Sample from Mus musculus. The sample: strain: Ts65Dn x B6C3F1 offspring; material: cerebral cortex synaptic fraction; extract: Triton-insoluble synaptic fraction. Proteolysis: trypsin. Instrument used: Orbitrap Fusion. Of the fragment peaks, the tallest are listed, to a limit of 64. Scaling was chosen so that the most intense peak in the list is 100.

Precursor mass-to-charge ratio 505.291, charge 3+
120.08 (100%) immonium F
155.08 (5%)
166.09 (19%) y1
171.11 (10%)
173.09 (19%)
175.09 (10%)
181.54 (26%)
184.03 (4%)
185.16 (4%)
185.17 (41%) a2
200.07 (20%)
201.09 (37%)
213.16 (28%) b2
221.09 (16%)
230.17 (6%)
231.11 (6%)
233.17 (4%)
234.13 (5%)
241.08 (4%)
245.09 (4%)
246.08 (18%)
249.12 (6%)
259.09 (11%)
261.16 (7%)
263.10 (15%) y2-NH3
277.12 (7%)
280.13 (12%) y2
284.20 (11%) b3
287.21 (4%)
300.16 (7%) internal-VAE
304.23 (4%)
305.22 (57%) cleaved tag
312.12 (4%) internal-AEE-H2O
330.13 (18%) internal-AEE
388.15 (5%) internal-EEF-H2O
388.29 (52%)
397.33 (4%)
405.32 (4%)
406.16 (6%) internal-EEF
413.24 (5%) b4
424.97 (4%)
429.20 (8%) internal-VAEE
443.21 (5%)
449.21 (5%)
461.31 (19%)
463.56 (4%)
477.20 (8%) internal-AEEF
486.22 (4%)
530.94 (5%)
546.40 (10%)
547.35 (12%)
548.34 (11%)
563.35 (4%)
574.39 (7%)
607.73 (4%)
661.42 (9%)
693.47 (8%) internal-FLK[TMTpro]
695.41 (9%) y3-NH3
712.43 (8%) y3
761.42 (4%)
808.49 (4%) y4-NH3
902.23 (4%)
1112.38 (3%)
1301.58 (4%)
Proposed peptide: IVAEEFLK[TMTpro]NF [near certain, 99%]
Explained intensity: 47%; Bond coverage: 6 of 9; From protein: Actin-related protein 2/3 complex subunit 4 (Arpc4, P59999); Residues: 159-168; Organism: Mus musculus; Neutral mass: 1512.851 Da